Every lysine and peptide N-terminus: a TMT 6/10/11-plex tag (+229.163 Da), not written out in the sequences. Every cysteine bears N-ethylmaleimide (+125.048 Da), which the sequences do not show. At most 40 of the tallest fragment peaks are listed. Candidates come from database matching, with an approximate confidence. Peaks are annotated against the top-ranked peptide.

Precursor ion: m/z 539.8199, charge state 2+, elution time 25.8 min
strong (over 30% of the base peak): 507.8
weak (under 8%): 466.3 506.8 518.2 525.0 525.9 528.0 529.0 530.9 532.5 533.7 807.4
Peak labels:
* 807.4 = b5
* 530.9 = prec-H2O^2
Proposed sequence: AM[Oxidation]LFVPR
Reliability: good
PTMs: oxidation on M2
Calculated monoisotopic mass: 1077.6208 Da
Cleavages seen: 1 of 6
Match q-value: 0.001
Taxon: Mus musculus
Precursor neutral mass: 1077.625 Da

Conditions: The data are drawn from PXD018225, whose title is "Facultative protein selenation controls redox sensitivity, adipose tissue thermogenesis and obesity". Sample organism: Mus musculus. The protease here was trypsin. Instrument: LTQ Orbitrap Velos; fragmentation: CID. The fragment scans are low resolution (about ±0.5 m/z).